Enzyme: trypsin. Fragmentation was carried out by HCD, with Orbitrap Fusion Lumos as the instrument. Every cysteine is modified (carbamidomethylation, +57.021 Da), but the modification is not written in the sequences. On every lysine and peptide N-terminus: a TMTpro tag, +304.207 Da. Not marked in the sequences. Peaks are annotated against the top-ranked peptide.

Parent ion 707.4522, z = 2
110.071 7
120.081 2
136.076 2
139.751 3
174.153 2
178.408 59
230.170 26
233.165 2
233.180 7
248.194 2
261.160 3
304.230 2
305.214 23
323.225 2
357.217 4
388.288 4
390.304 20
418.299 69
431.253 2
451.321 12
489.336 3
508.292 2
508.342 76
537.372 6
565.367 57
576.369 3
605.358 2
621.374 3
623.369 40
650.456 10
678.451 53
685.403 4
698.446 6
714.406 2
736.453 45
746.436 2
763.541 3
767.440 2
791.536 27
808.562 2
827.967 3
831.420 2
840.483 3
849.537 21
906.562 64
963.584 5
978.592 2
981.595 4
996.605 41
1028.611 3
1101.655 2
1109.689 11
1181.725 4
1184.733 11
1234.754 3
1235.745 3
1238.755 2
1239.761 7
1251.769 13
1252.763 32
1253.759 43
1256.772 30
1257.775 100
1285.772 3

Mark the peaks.
451.32 -> y_1+, 508.34 -> y_2+, 623.37 -> y_3+, 736.45 -> y_4+, 849.54 -> y_5+, 996.61 -> y_6+, 418.30 -> b_1+, 565.37 -> b_2+, 678.45 -> b_3+, 791.54 -> b_4+, 906.56 -> b_5+, 963.58 -> b_6+, 605.36 -> y_3-H2O+, 978.59 -> y_6-H2O+, 390.30 -> a_1+, 537.37 -> a_2+, 650.46 -> a_3+, 763.54 -> a_4+, 698.45 -> prec-H2O++, 233.17 -> internal FI-CO, 261.16 -> internal FI, 120.08 -> imm F, 305.21 -> tag ion

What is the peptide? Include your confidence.
  LFIIDGK - confident

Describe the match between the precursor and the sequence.
The calculated m/z equals 707.4517; accordingly, the error equals +0.7 ppm.